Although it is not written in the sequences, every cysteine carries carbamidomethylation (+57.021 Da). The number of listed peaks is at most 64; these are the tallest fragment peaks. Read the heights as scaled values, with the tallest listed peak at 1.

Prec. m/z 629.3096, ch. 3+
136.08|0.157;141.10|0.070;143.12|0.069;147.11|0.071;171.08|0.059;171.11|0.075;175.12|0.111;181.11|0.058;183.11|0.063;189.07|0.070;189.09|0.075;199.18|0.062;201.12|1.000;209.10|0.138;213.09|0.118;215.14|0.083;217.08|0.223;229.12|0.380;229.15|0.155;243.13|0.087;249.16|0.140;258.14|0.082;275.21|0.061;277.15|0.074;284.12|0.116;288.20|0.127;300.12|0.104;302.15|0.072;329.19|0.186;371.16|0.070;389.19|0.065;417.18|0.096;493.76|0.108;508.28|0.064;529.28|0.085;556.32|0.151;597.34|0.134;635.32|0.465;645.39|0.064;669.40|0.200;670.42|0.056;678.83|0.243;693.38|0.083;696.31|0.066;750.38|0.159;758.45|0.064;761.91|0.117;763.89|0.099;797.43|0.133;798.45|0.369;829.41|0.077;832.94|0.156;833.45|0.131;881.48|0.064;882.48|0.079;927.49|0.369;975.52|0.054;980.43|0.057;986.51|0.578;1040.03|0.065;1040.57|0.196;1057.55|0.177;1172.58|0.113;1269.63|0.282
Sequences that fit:
1) DLMGLSPDAPEDEAGIKK (99%)
Mods: none
Chemical formula: C80H132N20O30S
Calculated monoisotopic mass: 1884.9139 Da
Precursor error: -3.7 ppm
Backbone bonds with an ion: 11 of 17
Protein match: Acyl-protein thioesterase 2 (LYPLA2, O95372)
Location: 77-94
Stretches of unproven order: D1-L2, P10-D12, E13-I16
Peak labels: 143.12 int(GL-CO), 147.11 y1+, 171.11 int(GL), 189.07 int(MG), 201.12 a2+, 213.09 int(PD), 229.12 b2+, 258.14 int(GLS), 275.21 y2+, 284.12 int(PDA), 300.12 int(SPD), 302.15 int(LMG), 389.19 a4+, 417.18 b4+, 493.76 y9++, 529.28 y10++, 635.32 y12++, 645.39 y6+, 678.83 y13++, 763.89 y15++, 829.41 y16++, 986.51 y9+, 1057.55 y10+, 1172.58 y11+, 1269.63 y12+

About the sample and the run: The sample derives from Homo sapiens. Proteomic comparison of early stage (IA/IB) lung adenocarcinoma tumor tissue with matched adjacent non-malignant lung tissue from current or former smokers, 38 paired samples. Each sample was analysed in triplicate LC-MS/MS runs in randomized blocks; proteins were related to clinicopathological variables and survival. Conditions of this sample: material: lung tissue; clinical group: lung adenocarcinoma tumor; method: nanoLC-MS/MS, Q Exactive Plus, data-dependent, label-free. The fragmentation method was HCD.